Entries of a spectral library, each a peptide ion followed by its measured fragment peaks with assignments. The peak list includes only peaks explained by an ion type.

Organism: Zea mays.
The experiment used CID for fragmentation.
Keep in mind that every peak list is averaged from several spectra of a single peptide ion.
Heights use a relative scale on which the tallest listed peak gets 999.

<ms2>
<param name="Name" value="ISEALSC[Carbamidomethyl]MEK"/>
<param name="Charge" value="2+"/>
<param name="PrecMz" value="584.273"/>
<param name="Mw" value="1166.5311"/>
<mz>312.147 330.158 407.185 508.147 549.213 567.222 601.321 654.251 767.332 838.366 967.410 1036.438 1037.412 1054.437</mz>
<RelativeIntensity>200 120 67 70 70 289 90 541 674 654 744 238 75 999</RelativeIntensity>
<annotation>"b3-H2O" "b3" "y3" "internal-SC[Carbamidomethyl]ME" "y4-H2O" "y4" "b6" "y5" "y6" "y7" "y8" "y9-H2O" "y9-NH3" "y9"</annotation>
</ms2>
ID confidence: near certain